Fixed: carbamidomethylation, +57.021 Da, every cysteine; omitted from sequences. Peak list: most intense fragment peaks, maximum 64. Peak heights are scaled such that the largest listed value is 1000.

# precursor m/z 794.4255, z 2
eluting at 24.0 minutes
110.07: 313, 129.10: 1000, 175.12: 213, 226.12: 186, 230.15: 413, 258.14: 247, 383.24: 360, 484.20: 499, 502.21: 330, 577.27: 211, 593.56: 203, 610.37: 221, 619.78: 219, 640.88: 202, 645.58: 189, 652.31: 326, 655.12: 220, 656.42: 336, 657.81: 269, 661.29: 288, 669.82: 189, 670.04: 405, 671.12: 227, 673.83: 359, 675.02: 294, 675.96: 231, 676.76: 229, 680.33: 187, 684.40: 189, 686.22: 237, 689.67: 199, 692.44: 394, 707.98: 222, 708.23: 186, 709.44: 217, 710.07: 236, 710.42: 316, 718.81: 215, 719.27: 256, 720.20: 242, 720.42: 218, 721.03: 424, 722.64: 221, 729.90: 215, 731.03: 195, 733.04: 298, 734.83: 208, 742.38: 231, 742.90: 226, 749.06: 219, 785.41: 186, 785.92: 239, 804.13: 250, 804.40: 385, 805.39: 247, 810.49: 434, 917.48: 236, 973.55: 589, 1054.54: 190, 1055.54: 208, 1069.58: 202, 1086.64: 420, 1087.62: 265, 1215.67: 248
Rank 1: EDKELYTVVQHVK 99%
Modifications: none | Formula: C71H114N18O23 | Mass error: +3.8 ppm | Explained intensity: 30% | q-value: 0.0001 | Source protein: Wings apart-like protein homolog (WAPL, Q7Z5K2) | Protein's organism: Homo sapiens | Neutral mass: 1586.836 Da
Labelled peaks: y3 383.24, y5 610.37, y6 709.44, y7 810.49, y8 973.55, y9 1086.64, y10 1215.67, y12^2 729.90, b4 502.21, y1-H2O 129.10, b4-H2O 484.20, precursor-H2O^2 785.41, precursor-NH3^2 785.92, imm(H) 110.07

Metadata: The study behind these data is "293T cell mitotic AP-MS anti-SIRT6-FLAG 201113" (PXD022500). Sampled organism(s): Homo sapiens. Paclitaxel-arrested 293T cells lysed, anti-FLAG immunoprecipitation, SDS-PAGE, in-gel tryptic digestion; nano-LC C18 120 min gradient, Q Exactive HF-X DDA, ion trap CID MS/MS; Sequest HT/Proteome Discoverer and SAINT scoring. Conditions of this sample: strain: HEK293T; material: cells; treatment: paclitaxel (mitotic arrest); time: mitosis; medium: DMEM with 10% fetal bovine serum; extract: anti-FLAG immunoprecipitation, in-gel digest. The digesting enzyme was trypsin. These are HCD spectra.